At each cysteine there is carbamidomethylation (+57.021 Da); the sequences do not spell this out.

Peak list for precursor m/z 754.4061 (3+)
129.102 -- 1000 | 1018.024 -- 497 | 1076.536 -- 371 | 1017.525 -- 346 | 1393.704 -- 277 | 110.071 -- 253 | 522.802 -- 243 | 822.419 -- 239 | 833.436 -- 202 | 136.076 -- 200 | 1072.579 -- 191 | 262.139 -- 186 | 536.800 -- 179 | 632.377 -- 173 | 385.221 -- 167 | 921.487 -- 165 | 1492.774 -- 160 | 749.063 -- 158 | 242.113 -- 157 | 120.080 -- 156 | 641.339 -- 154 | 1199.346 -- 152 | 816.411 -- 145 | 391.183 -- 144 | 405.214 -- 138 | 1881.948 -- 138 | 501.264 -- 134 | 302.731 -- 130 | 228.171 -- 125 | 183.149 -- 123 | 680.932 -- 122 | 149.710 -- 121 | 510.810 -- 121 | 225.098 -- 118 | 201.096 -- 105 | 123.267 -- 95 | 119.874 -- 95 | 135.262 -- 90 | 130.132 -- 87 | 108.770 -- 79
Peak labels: 262.139 (y2 +DK) | 391.183 (y3 +E) | 833.436 (y7) | 1076.536 (y9 +GW) | 1393.704 (y12 +GFL) | 1492.774 (y13 +V) | 1017.525 (y18++) | 228.171 (b2 +KV) | 632.377 (b6) | 385.221 (b7++ +H) | 536.800 (b10++ +VGF) | 129.102 (y1-H2O) | 501.264 (y4-H2O) | 816.411 (y7-NH3) | 405.214 (internal SFVA) | 110.071 (Imm-H) | 120.080 (Imm-F) | 1018.024 (y18++ iso1)
Candidate sequences: {"KVSFVAHVGFLGWQSVKEDK": "90%"}
Modifications: none; Precursor error: -1.8 ppm; Share of listed intensity explained: 60%; Bond coverage: 9 of 19; Neutral mass: 2260.196 Da

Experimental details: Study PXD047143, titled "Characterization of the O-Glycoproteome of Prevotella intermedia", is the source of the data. Material from Prevotella intermedia ATCC 25611 = DSM 20706 was analysed. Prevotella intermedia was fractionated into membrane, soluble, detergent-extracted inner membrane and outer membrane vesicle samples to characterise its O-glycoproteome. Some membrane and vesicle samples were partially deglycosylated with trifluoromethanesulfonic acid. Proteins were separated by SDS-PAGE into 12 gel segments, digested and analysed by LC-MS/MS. Sample conditions: strain: ATCC 25611. Peptides were produced with trypsin as the protease. Instrument of acquisition: Orbitrap Fusion Lumos.